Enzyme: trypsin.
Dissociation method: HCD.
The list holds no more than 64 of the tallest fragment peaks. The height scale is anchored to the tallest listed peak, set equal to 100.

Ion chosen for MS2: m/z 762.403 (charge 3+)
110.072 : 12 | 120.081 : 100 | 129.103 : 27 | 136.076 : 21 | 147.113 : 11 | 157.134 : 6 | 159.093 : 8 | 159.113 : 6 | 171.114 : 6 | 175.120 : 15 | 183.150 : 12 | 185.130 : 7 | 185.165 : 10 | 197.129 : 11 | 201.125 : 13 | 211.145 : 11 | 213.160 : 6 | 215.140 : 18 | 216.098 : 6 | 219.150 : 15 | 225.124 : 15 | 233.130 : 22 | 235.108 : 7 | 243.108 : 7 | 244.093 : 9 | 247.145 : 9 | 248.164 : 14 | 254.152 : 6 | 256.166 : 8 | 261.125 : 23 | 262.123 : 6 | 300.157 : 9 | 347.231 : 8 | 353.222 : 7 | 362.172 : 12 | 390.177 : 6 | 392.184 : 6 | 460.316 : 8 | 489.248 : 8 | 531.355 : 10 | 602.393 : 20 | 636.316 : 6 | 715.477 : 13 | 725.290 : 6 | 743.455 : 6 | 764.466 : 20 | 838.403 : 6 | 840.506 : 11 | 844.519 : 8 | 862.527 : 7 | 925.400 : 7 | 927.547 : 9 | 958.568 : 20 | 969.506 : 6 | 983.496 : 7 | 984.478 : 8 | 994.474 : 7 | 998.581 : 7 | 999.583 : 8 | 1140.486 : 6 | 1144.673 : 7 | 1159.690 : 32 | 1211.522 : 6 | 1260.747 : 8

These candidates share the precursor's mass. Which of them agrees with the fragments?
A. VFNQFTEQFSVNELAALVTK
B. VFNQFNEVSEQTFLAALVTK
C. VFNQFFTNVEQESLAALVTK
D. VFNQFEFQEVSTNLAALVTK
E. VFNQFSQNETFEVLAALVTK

Answer: A

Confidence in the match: 90%
Fragment assignments: 120.081 (imm. F), 129.103 (y1-H2O), 958.568 (y9), 602.393 (y6), 219.150 (a2), 248.164 (y2), 715.477 (y7), 147.113 (y1), 531.355 (y5), 247.145 (b2), 489.248 (b4), 460.316 (y4), 844.519 (y8), 347.231 (y3), 256.166 (LAA internal), 994.474 (b8), 1144.673 (y11), 636.316 (b5), 390.177 (FNQ internal)